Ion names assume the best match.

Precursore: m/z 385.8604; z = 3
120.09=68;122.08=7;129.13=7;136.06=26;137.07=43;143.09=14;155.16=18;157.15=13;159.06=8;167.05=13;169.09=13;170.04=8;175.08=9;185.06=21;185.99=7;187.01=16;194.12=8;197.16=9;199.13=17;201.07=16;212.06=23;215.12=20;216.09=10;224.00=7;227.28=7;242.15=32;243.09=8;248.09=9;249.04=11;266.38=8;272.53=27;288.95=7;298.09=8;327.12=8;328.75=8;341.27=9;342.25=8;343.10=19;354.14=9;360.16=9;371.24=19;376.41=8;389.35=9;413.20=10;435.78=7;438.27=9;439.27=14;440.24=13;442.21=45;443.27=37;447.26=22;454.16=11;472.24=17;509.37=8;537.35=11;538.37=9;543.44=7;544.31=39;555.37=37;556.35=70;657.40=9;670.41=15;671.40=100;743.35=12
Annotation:
155.16  y(1)
212.06  y(2)
343.10  y(3)
472.24  y(4)
543.44  y(5)
743.35  y(7)
413.20  b(3)
137.07  y(1)-H2O
194.12  y(2)-H2O
454.16  y(4)-H2O
298.09  b(5)-H2O 2+
249.04  a(2)
120.09  immonium F
Best hit: FEK[Label:13C(6)15N(2)]EAAEMGK[Label:13C(6)15N(2)]
Est. probability: 99%
Mods: a heavy SILAC label on K3 and a heavy SILAC label on K10 | Error: -1.6 ppm | Explained intensity: 23% | Backbone bonds with an ion: 6 of 9 | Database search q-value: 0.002

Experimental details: The sample was sourced from Homo sapiens. The study maps the human mitochondrial TOM complex interactome and identifies TRABD as a new interactor. In this dataset, HEK293 cells were treated with TRABD siRNA or non-targeting siRNA, SILAC labelled, and lysates were mixed to measure the effect of TRABD knockdown on the cellular proteome, in four biological replicates with a label switch. Conditions of this sample: strain: HEK293 Flp-In T-REx; material: whole cell lysate; medium: SILAC DMEM high glucose with 10% dialyzed FBS; time: 72 h after siRNA transfection; silac mix: TRABD siRNA versus non-targeting siRNA. Proteins were cut into peptides with trypsin. Fragmentation by HCD; spectra measured on Orbitrap Ascend. Expect fragment mass errors of up to 0.5 m/z.